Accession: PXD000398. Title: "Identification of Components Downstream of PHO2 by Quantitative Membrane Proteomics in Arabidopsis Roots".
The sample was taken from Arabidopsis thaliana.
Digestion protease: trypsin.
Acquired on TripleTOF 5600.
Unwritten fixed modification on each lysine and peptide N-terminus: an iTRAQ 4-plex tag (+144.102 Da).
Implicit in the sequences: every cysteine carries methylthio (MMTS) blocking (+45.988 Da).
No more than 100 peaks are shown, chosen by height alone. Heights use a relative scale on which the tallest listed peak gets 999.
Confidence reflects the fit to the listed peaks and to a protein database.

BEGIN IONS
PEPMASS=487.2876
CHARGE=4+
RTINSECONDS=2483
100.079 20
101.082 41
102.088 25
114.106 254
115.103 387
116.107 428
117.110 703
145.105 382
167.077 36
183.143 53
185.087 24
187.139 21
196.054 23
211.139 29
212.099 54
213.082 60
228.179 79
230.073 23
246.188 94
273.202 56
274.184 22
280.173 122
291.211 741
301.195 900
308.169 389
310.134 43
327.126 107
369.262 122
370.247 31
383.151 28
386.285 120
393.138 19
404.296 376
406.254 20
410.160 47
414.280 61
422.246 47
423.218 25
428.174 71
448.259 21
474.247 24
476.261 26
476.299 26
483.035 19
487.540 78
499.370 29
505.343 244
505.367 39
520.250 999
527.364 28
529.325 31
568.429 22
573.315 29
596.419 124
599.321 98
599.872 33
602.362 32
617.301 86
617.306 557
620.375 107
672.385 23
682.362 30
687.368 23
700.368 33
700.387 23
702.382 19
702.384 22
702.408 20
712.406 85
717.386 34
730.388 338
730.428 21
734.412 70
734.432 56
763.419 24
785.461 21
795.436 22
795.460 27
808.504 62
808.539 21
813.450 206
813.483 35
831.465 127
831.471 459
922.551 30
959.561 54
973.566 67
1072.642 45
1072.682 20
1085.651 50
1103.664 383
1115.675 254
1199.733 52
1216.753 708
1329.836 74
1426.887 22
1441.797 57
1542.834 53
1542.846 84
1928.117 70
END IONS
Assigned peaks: 114.106 reporter | 115.103 reporter | 116.107 reporter | 117.110 reporter | 273.202 y1-H2O | 274.184 y1-NH3 | 280.173 a1 | 291.211 y1 | 308.169 b1 | 386.285 y2-H2O | 404.296 y2 | 406.254 y8+++ | 428.174 int PNDT | 476.299 y10+++ | 483.035 precursor-NH3++++ | 499.370 int LIK | 505.343 y3 | 520.250 b3 | 599.321 int KPND | 599.872 y8-H2O++ | 602.362 y4-H2O | 617.306 b4 | 620.375 y4 | 712.406 b10-H2O++ | 717.386 y5-NH3 | 730.388 b5 | 734.412 y5 | 763.419 b11-NH3++ | 808.504 int PDPLIK | 813.450 y6-H2O | 831.471 y6 | 973.566 precursor++ | 1085.651 y7-H2O | 1103.664 y7 | 1115.675 b7 | 1199.733 y8-NH3 | 1216.753 y8 | 1329.836 y9 | 1426.887 y10 | 1441.797 b10 | 1542.846 b11
Rank 1: YPDPLIKPNDTIK
ID confidence: 0.99
Modifications: only the fixed ones
Elemental formula: C82[13C]9H148N19[15N]3O24
Calculated monoisotopic mass: 1945.1250 Da
Precursor mass error: -1.9 ppm
Share of listed intensity explained: 71%
Bonds covered: 11 of 12
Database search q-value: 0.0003
Observed mass: 1945.121 Da